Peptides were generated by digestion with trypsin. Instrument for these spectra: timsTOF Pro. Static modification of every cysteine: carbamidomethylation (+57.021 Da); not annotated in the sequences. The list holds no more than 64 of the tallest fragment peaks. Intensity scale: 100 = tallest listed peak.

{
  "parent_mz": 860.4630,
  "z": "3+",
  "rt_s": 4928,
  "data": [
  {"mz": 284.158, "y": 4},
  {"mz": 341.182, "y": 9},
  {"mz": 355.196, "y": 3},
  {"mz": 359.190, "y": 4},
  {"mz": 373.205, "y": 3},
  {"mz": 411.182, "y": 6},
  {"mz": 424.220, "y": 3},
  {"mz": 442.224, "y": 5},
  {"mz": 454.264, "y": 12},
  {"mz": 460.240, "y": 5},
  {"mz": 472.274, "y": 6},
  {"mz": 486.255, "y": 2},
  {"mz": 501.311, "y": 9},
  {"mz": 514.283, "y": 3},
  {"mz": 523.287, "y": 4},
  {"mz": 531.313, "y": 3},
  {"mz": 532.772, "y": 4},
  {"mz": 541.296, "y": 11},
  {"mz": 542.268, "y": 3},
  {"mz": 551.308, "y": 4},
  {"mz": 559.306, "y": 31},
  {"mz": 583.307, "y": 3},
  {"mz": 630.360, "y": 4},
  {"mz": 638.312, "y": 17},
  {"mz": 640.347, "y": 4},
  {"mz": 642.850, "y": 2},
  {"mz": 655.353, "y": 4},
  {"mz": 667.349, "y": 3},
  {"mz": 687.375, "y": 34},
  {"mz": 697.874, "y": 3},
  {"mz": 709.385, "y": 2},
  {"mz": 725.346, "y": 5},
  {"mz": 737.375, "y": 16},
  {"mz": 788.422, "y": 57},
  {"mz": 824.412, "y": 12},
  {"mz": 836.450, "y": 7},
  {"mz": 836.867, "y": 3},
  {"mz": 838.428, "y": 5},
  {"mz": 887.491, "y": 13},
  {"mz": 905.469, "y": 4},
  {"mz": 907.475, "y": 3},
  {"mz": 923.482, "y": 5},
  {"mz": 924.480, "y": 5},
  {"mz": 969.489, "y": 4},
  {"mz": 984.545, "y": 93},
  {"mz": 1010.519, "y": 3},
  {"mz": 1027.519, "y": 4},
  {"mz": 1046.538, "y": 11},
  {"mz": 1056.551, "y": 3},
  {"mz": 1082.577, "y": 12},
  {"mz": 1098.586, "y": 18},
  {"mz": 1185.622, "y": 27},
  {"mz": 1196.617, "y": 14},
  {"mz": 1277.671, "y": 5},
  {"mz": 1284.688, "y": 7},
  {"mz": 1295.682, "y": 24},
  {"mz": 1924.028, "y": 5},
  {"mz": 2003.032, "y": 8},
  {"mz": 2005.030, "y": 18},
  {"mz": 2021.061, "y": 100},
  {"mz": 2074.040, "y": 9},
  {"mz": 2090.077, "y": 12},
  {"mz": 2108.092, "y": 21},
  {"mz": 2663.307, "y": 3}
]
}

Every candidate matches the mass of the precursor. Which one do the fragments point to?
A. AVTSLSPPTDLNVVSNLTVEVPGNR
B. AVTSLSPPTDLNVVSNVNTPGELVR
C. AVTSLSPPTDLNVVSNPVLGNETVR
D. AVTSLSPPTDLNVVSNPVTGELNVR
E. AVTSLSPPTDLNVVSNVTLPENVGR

Choice D (AVTSLSPPTDLNVVSNPVTGELNVR). b and y ions matched in the spectrum: 15 for A, 15 for B, 17 for C, 20 for D and 15 for E.

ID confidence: near certain, 99%
Peak identities: y4 501.311, y5 630.360, y6 687.375, y7 788.422, y8 887.491, y9 984.545, y10 1098.586, y11 1185.622, y12 1284.688, y12(2+) 642.850, y18 1924.028, y19 2021.061, y20 2108.092, b4 359.190, b5 472.274, b6 559.306, b10 969.489, b11 1082.577, b12 1196.617, b13 1295.682, y17-NH3(2+) 905.469, y19-H2O 2003.032, y20-H2O 2090.077, b4-H2O 341.182, b5-H2O 454.264, b6-H2O 541.296, b9-H2O 836.450, b13-H2O 1277.671, a6 531.313, int(PVTG) 355.196, int(PPTDLN) 638.312